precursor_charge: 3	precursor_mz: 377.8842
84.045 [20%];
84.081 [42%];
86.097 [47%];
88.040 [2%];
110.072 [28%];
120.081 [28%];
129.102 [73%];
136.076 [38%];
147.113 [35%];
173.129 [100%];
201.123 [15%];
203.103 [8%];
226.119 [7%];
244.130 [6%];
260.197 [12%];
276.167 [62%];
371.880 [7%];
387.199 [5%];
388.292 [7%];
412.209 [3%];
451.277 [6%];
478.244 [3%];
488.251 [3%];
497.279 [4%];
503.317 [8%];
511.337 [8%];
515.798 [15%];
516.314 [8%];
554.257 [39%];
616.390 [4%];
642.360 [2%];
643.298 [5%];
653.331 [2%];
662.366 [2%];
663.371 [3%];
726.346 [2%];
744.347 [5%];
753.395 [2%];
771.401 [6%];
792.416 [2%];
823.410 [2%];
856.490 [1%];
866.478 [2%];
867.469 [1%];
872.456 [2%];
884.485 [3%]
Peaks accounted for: {"147.113": "y1", "260.197": "y2", "388.292": "y3", "503.317": "y4", "451.277": "y7++", "515.798": "y8++", "387.199": "b3", "744.347": "b6", "129.102": "y1-H2O", "726.346": "b6-H2O", "203.103": "a2", "371.880": "parent-H2O+++", "84.045": "immonium E-H2O", "84.081": "immonium K-NH3", "86.097": "immonium L/I", "88.040": "immonium D"}
What it could be:
1. TERELDKIK - 0.99
PTMs: none | Precursor mass error: +1.1 ppm | Share of listed intensity explained: 43% | Taxon: Mus musculus | Observed mass: 1130.631 Da | Stretches of unproven order: E4-L5

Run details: This sample is of Mus musculus origin. Sample conditions: material: nuclear extract; extract: GFP-trap immunoprecipitate. For digestion, trypsin was used. These are HCD spectra acquired on Q Exactive HF-X.